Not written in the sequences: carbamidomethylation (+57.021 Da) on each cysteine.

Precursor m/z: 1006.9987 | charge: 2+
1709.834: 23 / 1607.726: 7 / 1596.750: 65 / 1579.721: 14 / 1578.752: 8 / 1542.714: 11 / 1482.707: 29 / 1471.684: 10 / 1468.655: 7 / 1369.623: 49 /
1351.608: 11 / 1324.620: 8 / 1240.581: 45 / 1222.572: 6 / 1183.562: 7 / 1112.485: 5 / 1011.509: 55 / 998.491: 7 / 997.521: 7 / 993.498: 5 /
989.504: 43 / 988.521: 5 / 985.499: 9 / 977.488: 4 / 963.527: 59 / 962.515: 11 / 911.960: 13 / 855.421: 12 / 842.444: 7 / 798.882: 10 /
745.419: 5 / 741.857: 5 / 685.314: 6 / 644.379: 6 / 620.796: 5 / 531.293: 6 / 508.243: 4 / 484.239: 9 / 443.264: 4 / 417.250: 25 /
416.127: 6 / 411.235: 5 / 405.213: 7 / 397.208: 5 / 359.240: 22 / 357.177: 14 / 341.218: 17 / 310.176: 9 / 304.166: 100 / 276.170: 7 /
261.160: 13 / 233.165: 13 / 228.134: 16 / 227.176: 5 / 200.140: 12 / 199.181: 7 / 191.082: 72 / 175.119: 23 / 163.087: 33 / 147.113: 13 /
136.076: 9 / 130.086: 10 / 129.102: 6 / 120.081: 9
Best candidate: [Carbamyl]-FLINLEGGDIREESSYK
Confidence: 99%
Mods: carbamylation on the N-terminus
Formula: C88H137N23O31
Error: -1.1 ppm
Share of listed intensity explained: 72%
Backbone bonds with an ion: 12 of 16
From protein: Isoleucine--tRNA ligase, mitochondrial (IARS2, Q9NSE4)
Protein positions: 960-976
Organism: Homo sapiens
Measured neutral mass: 2011.983 Da
Stretches of unproven order: G8-D9, I10-E13
Peak assignments:
1709.834: 23 y15 / 1607.726: 7 none / 1596.750: 65 y14 / 1579.721: 14 y14-NH3 / 1578.752: 8 y14-H2O / 1542.714: 11 none / 1482.707: 29 y13 / 1471.684: 10 none / 1468.655: 7 none / 1369.623: 49 y12 /
1351.608: 11 y12-H2O / 1324.620: 8 none / 1240.581: 45 y11 / 1222.572: 6 y11-H2O / 1183.562: 7 y10 / 1112.485: 5 none / 1011.509: 55 y8 / 998.491: 7 prec-NH3 2+ / 997.521: 7 none / 993.498: 5 y8-H2O /
989.504: 43 none / 988.521: 5 none / 985.499: 9 none / 977.488: 4 none / 963.527: 59 none / 962.515: 11 none / 911.960: 13 y16 2+ / 855.421: 12 y15 2+ / 842.444: 7 none / 798.882: 10 y14 2+ /
745.419: 5 none / 741.857: 5 y13 2+ / 685.314: 6 y12 2+ / 644.379: 6 b5 / 620.796: 5 y11 2+ / 531.293: 6 b4 / 508.243: 4 none / 484.239: 9 y4 / 443.264: 4 none / 417.250: 25 b3 /
416.127: 6 none / 411.235: 5 none / 405.213: 7 none / 397.208: 5 y3 / 359.240: 22 none / 357.177: 14 internal-NLE / 341.218: 17 internal-LIN / 310.176: 9 y2 / 304.166: 100 b2 / 276.170: 7 a2 /
261.160: 13 none / 233.165: 13 none / 228.134: 16 internal-IN / 227.176: 5 internal-LI / 200.140: 12 internal-IN-CO / 199.181: 7 internal-LI-CO / 191.082: 72 b1 / 175.119: 23 none / 163.087: 33 a1 / 147.113: 13 y1 /
136.076: 9 imm. Y / 130.086: 10 y1-NH3 / 129.102: 6 y1-H2O / 120.081: 9 imm. F
Likely co-fragmented peptide: SVNGLAFYDWDNTELIR/2 at m/z 1006.99, with 175.12 is y1, 745.42 is y6, 1324.62 is y10, 1471.68 is y11, 1542.71 is y12

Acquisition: The sample derives from Homo sapiens. Sample details: clinical group: histologically normal; time: adult; material: CD4+ T cells; extract: basic reversed-phase peptide fractionation; method: basic reversed-phase fractionation, LTQ Orbitrap Elite; fraction: 21. Enzyme: trypsin. Fragmentation used: HCD.